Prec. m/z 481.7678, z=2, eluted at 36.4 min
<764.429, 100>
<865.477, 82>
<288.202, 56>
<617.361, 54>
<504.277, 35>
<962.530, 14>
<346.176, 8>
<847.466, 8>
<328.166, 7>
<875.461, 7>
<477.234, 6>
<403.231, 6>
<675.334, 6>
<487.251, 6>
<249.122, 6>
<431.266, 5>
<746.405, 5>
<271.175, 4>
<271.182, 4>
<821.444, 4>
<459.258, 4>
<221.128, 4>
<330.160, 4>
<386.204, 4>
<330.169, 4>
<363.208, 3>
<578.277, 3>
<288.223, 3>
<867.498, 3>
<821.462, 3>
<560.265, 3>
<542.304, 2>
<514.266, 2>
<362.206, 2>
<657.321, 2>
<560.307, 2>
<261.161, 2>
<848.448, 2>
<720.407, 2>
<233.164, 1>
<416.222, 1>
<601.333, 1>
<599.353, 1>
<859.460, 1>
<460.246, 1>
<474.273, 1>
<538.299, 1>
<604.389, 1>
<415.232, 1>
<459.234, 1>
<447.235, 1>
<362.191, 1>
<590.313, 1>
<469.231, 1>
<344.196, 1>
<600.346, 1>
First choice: PTFLTDIR (0.99)
Mods: none; Calculated mass: 961.5233 Da; Precursor mass error: -2.3 ppm; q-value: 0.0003; Organism: Caulobacter vibrioides; Termini: one end was not made by the enzyme
Fragment matches:
y2+: 288.20
y3+: 403.23
y4+: 504.28
y5+: 617.36
y6+: 764.43
y7+: 865.48
b3+: 346.18
b4+: 459.26
b5+: 560.31
b6+: 675.33
y2-NH3+: 271.18
y3-NH3+: 386.20
y4-NH3+: 487.25
y5-H2O+: 599.35
y7-H2O+: 847.47
y7-NH3+: 848.45
b3-H2O+: 328.17
b6-H2O+: 657.32
a4+: 431.27
precursor+: 962.53
TF-CO internal: 221.13
FL-CO internal: 233.16
TF internal: 249.12
FL internal: 261.16
TFL-H2O internal: 344.20
TFL internal: 362.21
FLTD internal: 477.23

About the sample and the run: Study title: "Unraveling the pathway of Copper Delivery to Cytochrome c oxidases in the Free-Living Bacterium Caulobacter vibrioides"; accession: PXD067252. The specimen is from Caulobacter vibrioides NA1000. Digest: trypsin. Instrument of acquisition: timsTOF Pro.